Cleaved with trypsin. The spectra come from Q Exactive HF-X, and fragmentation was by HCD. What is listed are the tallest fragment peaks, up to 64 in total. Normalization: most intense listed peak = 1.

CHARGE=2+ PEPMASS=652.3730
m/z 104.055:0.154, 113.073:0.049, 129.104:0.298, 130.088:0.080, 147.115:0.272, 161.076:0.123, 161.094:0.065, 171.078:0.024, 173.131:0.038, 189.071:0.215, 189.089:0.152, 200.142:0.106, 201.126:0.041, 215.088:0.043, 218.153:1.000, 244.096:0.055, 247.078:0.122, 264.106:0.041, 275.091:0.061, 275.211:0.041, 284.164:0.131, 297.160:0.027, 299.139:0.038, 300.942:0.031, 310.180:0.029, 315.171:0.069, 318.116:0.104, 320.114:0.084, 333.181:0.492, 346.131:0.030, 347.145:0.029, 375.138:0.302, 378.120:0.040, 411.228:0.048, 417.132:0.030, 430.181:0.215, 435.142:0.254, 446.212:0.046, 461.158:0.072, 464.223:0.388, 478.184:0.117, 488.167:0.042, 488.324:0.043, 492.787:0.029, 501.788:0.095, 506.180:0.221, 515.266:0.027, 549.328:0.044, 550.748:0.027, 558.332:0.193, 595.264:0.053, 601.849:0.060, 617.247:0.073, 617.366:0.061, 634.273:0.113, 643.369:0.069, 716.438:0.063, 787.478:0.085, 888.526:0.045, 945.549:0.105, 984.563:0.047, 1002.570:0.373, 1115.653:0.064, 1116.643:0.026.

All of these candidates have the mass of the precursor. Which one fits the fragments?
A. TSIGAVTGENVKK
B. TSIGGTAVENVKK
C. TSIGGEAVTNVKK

Candidate B.

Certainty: 0.99
Ion assignments: 147.115 [y(1)], 275.211 [y(2)], 488.324 [y(4)], 617.366 [y(5)], 716.438 [y(6)], 787.478 [y(7)], 888.526 [y(8)], 945.549 [y(9)], 1002.570 [y(10)], 501.788 [y(10)^2], 1115.653 [y(11)], 558.332 [y(11)^2], 601.849 [y(12)^2], 189.089 [b(2)], 129.104 [y(1)-18], 130.088 [y(1)-17], 984.563 [y(10)-18], 492.787 [y(10)-18^2], 549.328 [y(11)-18^2], 171.078 [b(2)-18], 284.164 [b(3)-18], 161.094 [a(2)], 643.369 [p-18^2], 315.171 [internal SIGG]